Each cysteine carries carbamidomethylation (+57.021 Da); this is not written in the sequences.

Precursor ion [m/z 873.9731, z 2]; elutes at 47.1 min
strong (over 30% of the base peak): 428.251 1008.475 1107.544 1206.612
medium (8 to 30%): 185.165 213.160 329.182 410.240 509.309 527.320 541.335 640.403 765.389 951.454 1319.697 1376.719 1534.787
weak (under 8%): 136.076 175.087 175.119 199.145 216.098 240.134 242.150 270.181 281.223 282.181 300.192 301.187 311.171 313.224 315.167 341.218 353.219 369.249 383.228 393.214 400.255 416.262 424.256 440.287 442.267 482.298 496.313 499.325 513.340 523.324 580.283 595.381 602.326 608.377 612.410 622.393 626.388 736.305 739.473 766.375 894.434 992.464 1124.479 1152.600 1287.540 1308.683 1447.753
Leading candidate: VISAGLVVGGEYGEGALR - 99%
Mods: none | Molecular formula: C77H127N21O25 | Precursor mass error: +0.3 ppm | Share of listed intensity explained: 84% | Bonds covered: 13 of 17 | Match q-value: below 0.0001 | From protein: Ysc84 actin-binding domain-containing protein (H16_A0495, Q0KEC6) | Taxon: Cupriavidus necator | Neutral mass: 1745.932 Da | Residues whose order the peaks leave open: V1-I2, G13-E14, G15-L17
Labelled peaks:
  136.08 immonium Y
  175.12 y1
  185.17 a2
  199.15 VV internal
  213.16 b2
  216.10 SAG internal
  242.15 AGL internal
  270.18 GLV internal
  282.18 b3-H2O
  300.19 b3
  329.18 ISAG internal
  341.22 AGLV internal
  353.22 b4-H2O
  369.25 GLVV internal
  400.26 a5
  410.24 b5-H2O
  416.26 y4
  428.25 b5
  513.34 a6
  523.32 b6-H2O
  541.34 b6
  602.33 y6
  612.41 a7
  622.39 b7-H2O
  640.40 b7
  739.47 b8
  765.39 y7
  894.43 y8
  951.45 y9
  1008.48 y10
  1107.54 y11
  1206.61 y12
  1319.70 y13
  1376.72 y14
  1447.75 y15
  1534.79 y16

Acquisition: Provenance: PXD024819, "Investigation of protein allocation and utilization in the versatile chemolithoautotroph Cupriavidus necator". The biological material was derived from Cupriavidus necator H16. Conditions of this sample: strain: H16 (DSM 428); genome: GCA_000009285.2; material: whole cells; setting: chemostat steady state; medium: minimal medium, ammonium limitation (fructose carbon source); dilution rate: 0.25 per hour. The protease here was trypsin. How were the spectra acquired? On Q Exactive HF, using HCD.